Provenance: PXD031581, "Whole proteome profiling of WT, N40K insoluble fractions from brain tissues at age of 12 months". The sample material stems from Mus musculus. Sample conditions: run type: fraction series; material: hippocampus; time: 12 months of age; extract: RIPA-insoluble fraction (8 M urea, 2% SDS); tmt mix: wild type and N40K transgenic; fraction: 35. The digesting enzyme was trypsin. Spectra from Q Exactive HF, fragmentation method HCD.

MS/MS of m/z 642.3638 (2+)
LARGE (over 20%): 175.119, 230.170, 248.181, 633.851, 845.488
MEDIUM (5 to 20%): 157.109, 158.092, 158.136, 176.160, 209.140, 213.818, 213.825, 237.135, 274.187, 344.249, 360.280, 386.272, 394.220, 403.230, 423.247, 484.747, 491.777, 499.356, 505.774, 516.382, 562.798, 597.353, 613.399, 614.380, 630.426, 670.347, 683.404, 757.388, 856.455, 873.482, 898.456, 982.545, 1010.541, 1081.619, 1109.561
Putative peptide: [+229.1629]-RVEC[+57.0215]VHVR
Probability: 0.99
Runners-up: n/a
PTMs: a TMT 6/10/11-plex tag on the N-terminus and carbamidomethylation on C4; Elemental formula: C51[13C]4H95N18[15N]O14S; Monoisotopic mass: 1282.7131 Da; Matched intensity: 60%; Cleavages seen: 5 of 7; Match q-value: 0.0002; Protein match: ADAMTS-like protein 1 (Adamtsl1, Q8BLI0); Protein's organism: Mus musculus; Observed mass: 1282.713 Da; Residues the ladder does not order: V2-E3, C4-V5
Interpreted peaks: 157.109 = y1-H2O, 158.092 = y1-NH3, 175.119 = y1, 209.140 = int(VH-CO), 230.170 = tag ion, 237.135 = int(VH), 274.187 = y2, 386.272 = b1, 394.220 = y3-NH3, 505.774 = b6^2+, 597.353 = b3-NH3, 614.380 = b3, 633.851 = p-NH3^2+, 670.347 = y5, 757.388 = b4-NH3, 845.488 = a5, 856.455 = b5-NH3, 873.482 = b5, 898.456 = y7, 982.545 = a6, 1010.541 = b6